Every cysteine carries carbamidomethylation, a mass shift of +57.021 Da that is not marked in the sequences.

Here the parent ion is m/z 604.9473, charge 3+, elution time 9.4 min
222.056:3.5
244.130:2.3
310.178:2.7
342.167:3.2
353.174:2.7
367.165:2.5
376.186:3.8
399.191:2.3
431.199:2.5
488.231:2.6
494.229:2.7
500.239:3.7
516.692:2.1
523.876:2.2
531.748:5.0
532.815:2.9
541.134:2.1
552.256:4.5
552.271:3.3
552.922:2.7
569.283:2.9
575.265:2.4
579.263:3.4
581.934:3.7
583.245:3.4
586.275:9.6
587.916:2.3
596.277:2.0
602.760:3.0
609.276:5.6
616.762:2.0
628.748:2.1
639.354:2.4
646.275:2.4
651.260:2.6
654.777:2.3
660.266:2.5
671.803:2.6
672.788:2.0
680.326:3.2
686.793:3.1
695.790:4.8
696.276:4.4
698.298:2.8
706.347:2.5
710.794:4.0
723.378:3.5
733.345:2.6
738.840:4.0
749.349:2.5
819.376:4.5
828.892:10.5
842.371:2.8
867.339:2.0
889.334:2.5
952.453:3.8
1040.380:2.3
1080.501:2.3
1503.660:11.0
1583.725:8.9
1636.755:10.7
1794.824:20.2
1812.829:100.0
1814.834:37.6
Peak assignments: 310.178 y2 | 367.165 b8^2+ | 431.199 b9^2+ | 488.231 b10^2+ | 531.748 y9-H2O^2+ | 552.256 y15^3+ | 596.277 b7 | 609.276 y10^2+ | 651.260 b13-H2O^2+ | 660.266 b13^2+ | 671.803 y12-NH3^2+ | 680.326 y12^2+ | 686.793 b14-H2O^2+ | 695.790 b14^2+ | 706.347 y6-NH3 | 723.378 y6 | 733.345 b8 | 819.376 y15-NH3^2+ | 952.453 y8 | 1080.501 y9 | 1503.660 b15 | 1583.725 y14 | 1636.755 y15-H2O | 1812.829 parent
Proposed peptides: {"GTASHAAHQNDDNALYK": "confident"}
Calculated monoisotopic mass: 1811.8187 Da; Explained intensity: 52%; Backbone bonds with an ion: 11 of 16; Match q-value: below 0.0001; Source protein: Acetylornithine deacetylase (SAMN05444388_104152, A0A1M5MGL9); Measured neutral mass: 1811.820 Da

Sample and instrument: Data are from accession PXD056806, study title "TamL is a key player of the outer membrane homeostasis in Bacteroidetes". Sample from Flavobacterium johnsoniae. Conditions of this sample: medium: CYE medium. The proteins underwent trypsin digestion. The mass spectrometer used for acquisition was timsTOF Pro.